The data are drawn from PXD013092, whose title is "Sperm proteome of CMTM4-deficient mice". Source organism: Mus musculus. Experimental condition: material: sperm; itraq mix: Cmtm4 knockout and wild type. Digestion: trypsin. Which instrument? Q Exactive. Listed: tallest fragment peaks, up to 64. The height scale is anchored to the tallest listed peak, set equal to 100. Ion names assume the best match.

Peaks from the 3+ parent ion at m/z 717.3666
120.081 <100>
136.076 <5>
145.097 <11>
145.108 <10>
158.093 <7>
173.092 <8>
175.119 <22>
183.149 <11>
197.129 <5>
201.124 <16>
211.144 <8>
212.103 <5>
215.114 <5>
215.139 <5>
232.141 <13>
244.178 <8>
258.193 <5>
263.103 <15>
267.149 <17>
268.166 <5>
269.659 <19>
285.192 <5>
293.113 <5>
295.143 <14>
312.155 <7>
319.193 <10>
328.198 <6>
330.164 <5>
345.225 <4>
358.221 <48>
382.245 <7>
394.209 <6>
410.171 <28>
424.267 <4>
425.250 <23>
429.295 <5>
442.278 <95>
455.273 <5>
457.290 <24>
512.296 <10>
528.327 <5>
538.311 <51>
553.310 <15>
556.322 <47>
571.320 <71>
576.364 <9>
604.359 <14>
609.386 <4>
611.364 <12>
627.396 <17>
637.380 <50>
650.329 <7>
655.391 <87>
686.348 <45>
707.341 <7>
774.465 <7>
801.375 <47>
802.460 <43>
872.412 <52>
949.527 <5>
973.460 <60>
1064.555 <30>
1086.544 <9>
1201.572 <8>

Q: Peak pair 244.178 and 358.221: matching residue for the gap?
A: The gap is 114.043, which matches asparagine (N), residue mass 114.043.

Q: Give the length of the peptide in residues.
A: A total of 18 residues.

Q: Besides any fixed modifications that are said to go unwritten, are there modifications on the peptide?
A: Yes. The peptide carries the following: an iTRAQ 4-plex tag on the N-terminus.

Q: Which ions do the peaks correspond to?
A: y1 = 175.119 | y2 = 232.141 | y3 = 345.225 | y4 = 442.278 | y5 = 571.320 | y6 = 686.348 | y7 = 801.375 | y8 = 872.412 | y9 = 973.460 | y10 = 1086.544 | y11 = 1201.572 | b1 = 244.178 | b2 = 358.221 | b3 = 455.273 | b4 = 556.322 | b5 = 655.391 | b6 = 802.460 | b7 = 949.527 | b8 = 1064.555 | y1-NH3 = 158.093 | y2-NH3 = 215.114 | y3-NH3 = 328.198 | y4-H2O = 424.267 | y4-NH3 = 425.250 | y5-H2O = 553.310 | b4-H2O = 538.311 | b5-H2O = 637.380 | a4 = 528.327 | a5 = 627.396 | a6 = 774.465 | int. TA-CO = 145.097 | int. TA = 173.092 | int. PL-CO = 183.149 | int. IT-H2O = 197.129 | int. TV = 201.124 | int. PL = 211.144 | int. NP = 212.103 | int. IT = 215.139 | int. FD = 263.103 | int. FF-CO = 267.149 | int. PLG = 268.166 | int. FF = 295.143 | int. DIT-H2O = 312.155 | int. DIT = 330.164 | int. FFD = 410.171 | int. PTVFFD = 707.341 | F immonium = 120.081 | intact tag = 145.108

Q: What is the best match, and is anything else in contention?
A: [iTRAQ4plex]-VNPTVFFDITADDEPLGR (99%)

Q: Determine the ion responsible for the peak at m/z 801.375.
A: The peak at m/z 801.375 comes from y7, that is, the last 7 residues (DDEPLGR), charge 1+.

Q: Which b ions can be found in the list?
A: b1, b2, b3, b4, b5, b6, b7 and b8.